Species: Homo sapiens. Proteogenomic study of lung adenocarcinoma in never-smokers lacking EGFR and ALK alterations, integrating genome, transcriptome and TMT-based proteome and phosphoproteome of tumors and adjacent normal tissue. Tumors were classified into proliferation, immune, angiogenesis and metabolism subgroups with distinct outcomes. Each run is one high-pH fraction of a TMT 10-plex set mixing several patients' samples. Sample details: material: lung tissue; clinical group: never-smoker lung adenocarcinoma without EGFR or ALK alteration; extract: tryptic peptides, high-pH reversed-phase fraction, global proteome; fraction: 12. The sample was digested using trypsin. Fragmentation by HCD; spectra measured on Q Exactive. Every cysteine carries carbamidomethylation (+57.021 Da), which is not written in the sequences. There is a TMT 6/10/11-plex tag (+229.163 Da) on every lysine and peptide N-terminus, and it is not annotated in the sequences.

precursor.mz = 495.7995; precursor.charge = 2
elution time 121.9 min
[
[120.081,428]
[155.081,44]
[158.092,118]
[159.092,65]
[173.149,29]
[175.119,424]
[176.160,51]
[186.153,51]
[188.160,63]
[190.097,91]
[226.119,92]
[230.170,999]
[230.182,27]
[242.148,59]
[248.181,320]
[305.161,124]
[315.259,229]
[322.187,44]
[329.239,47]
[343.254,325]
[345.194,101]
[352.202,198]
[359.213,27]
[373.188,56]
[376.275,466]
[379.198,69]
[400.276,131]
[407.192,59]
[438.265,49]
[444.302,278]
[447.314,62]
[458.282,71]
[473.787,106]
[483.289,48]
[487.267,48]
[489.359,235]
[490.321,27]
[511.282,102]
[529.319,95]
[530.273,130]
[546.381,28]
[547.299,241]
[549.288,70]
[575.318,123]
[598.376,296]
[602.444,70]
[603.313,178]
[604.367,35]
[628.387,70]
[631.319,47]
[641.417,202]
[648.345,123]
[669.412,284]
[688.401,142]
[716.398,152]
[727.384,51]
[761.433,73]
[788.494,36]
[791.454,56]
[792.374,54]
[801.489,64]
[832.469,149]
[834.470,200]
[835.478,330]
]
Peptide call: ITPGAFR
Confidence in the match: good
Alternatives: none
Chemical formula: C43[13C]4H76N11[15N]O11
Intensity explained: 49%
Bond coverage: 5 of 6
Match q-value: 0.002
Protein: Leucine-rich repeat-containing protein 15 (LRRC15, Q8TF66)
Labelled peaks:
[
[120.081,428] Imm-F
[155.081,44] none
[158.092,118] y1-NH3
[159.092,65] none
[173.149,29] none
[175.119,424] y1
[176.160,51] none
[186.153,51] none
[188.160,63] none
[190.097,91] none
[226.119,92] PGA internal
[230.170,999] cleaved tag
[230.182,27] none
[242.148,59] none
[248.181,320] none
[305.161,124] y2-NH3
[315.259,229] a1
[322.187,44] y2
[329.239,47] none
[343.254,325] b1
[345.194,101] none
[352.202,198] none
[359.213,27] none
[373.188,56] PGAF internal
[376.275,466] none
[379.198,69] none
[400.276,131] none
[407.192,59] none
[438.265,49] none
[444.302,278] b2
[447.314,62] none
[458.282,71] none
[473.787,106] none
[483.289,48] none
[487.267,48] none
[489.359,235] none
[490.321,27] none
[511.282,102] none
[529.319,95] none
[530.273,130] y5-NH3
[546.381,28] none
[547.299,241] y5
[549.288,70] none
[575.318,123] none
[598.376,296] b4
[602.444,70] none
[603.313,178] none
[604.367,35] none
[628.387,70] none
[631.319,47] y6-NH3
[641.417,202] a5
[648.345,123] y6
[669.412,284] b5
[688.401,142] none
[716.398,152] none
[727.384,51] none
[761.433,73] none
[788.494,36] none
[791.454,56] none
[792.374,54] none
[801.489,64] none
[832.469,149] none
[834.470,200] none
[835.478,330] none
]